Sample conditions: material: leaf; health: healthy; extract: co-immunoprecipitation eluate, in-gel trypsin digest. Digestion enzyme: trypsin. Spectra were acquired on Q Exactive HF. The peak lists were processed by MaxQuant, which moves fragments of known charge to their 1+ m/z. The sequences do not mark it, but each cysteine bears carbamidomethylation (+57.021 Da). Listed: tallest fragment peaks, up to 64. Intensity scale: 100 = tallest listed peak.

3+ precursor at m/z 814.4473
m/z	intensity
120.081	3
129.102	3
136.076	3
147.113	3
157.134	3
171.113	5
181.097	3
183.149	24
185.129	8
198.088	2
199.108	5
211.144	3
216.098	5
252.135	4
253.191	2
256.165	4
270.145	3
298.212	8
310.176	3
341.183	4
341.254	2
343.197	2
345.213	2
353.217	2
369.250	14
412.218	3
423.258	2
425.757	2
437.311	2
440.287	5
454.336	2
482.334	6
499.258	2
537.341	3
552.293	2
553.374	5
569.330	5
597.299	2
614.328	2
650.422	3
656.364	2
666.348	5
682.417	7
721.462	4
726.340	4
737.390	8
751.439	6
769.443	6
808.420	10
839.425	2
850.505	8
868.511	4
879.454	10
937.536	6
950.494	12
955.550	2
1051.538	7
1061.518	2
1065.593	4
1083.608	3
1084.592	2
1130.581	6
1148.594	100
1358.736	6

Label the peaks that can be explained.
147.113 y1 | 310.176 y2 | 423.258 y3 | 552.293 y4 | 666.348 y5 | 737.390 y6 | 808.420 y7 | 879.454 y8 | 950.494 y9 | 1051.538 y10 | 1148.594 y11 | 1358.736 y13 | 185.129 b2 | 298.212 b3 | 369.250 b4 | 482.334 b5 | 553.374 b6 | 682.417 b7 | 769.443 b8 | 868.511 b9 | 955.550 b10 | 1083.608 b11 | 129.102 y1-18 | 1130.581 y11-18 | 751.439 b8-18 | 850.505 b9-18 | 937.536 b10-18 | 1065.593 b11-18 | 157.134 a2 | 341.254 a4 | 454.336 a5 | 171.113 internal PT-28 | 181.097 internal PT-18 | 183.149 internal PI-28 | 198.088 internal SQ-18 | 199.108 internal PT | 211.144 internal PI | 216.098 internal SQ | 252.135 internal PTA-18 | 256.165 internal ALA | 270.145 internal PTA | 341.183 internal PTAA | 412.218 internal VSQP | 136.076 immonium Y

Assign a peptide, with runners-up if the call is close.
LALALAESVSQPIPTAAAANELYK
Est. probability: 0.99

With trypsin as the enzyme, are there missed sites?
Missed sites: 0.

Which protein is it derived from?
Glyoxylate/succinic semialdehyde reductase 2, chloroplastic (LOC100843460, I1HNS6), residues 281 to 304.

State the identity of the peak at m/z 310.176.
The peak at m/z 310.176 belongs to y2, i.e. the last 2 residues (YK), charge 1+.

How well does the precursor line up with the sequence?
The calculated m/z equals 814.4477; accordingly, the error equals -0.5 ppm.